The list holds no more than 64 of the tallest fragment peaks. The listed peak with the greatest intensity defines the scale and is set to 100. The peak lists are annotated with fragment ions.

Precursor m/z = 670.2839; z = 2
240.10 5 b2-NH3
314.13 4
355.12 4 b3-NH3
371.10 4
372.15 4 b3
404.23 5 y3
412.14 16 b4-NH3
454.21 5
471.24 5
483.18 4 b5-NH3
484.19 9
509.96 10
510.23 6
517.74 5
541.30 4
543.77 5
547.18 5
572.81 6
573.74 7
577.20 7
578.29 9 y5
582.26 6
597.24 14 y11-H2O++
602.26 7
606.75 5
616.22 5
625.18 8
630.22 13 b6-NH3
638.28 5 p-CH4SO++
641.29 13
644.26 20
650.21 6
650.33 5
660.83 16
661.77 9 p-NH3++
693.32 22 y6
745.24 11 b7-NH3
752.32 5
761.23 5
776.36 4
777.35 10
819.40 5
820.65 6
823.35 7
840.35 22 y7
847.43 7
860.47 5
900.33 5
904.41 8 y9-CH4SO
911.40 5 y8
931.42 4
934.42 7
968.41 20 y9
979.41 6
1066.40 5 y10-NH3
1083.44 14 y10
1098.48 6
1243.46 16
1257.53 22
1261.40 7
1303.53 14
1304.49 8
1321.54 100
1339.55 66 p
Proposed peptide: QQDGAM[Oxidation]DSSQTR
Est. probability: 99%
Theoretical neutral mass: 1338.5470 Da; Precursor mass error: +4.7 ppm; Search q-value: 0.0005; Observed mass: 1338.553 Da

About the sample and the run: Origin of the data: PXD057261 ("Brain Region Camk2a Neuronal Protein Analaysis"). In terms of species, the sample is from Mus musculus. Sample conditions: extract: BONCAT-labelled protein enrichment (DBCO beads). Digestion of the proteins employed trypsin. Acquisition instrument: timsTOF Pro.